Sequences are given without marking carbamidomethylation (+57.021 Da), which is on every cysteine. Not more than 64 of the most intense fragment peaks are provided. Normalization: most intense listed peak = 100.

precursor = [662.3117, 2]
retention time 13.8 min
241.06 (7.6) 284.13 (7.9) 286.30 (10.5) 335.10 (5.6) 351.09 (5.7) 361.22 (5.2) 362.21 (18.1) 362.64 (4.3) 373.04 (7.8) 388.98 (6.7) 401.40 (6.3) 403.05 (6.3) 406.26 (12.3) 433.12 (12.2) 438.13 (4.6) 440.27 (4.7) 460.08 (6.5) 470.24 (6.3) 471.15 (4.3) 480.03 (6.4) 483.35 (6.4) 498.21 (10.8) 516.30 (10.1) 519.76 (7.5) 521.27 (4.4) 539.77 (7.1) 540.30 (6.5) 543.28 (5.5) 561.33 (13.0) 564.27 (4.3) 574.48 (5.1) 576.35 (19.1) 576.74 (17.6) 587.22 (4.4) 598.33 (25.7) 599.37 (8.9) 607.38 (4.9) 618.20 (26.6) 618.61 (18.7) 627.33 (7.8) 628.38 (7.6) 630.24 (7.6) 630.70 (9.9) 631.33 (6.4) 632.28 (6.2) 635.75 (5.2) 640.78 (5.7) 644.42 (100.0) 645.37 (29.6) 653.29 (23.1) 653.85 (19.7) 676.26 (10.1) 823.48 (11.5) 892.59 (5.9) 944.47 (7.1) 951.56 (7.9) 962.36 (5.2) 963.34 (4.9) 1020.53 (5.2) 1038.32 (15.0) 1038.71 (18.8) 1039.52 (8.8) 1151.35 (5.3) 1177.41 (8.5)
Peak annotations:
362.21: y3 +SQK
433.12: y4 +A
561.33: y5 +Q
676.26: y6 +D
823.48: y7 +M[+15.9949]
951.56: y8 +Q
1038.71: y9 +S
519.76: y9 2+
576.35: y10 2+ +I
286.30: b3 +TAI
962.36: b9
1177.41: b11 +SQ
543.28: y5-H2O
1020.53: y9-H2O
483.35: b5-H2O
630.24: b6-H2O
944.47: b9-H2O
653.29: precursor-H2O 2+
1039.52: y9 isotope
Suggested sequence: TAISQM[+15.9949]DQASQK
Probability correct: 99%
Competing matches: n/a
Elemental formula: C52H90N16O22S
Precursor error: -3.6 ppm
Intensity explained: 29%
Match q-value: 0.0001
From protein: Uncharacterized protein (AB1Y20_006965, A0AB34J1V7)
Precursor neutral mass: 1322.609 Da

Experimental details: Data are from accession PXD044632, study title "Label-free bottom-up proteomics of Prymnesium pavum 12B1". Species sampled: Prymnesium parvum. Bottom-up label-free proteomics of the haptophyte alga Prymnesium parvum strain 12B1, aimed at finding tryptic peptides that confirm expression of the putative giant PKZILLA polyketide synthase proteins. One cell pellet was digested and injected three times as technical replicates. Cleavage enzyme: trypsin. Instrument = Orbitrap Fusion; fragmentation = CID. Fragments were measured at unit resolution, so match them within 0.5 m/z.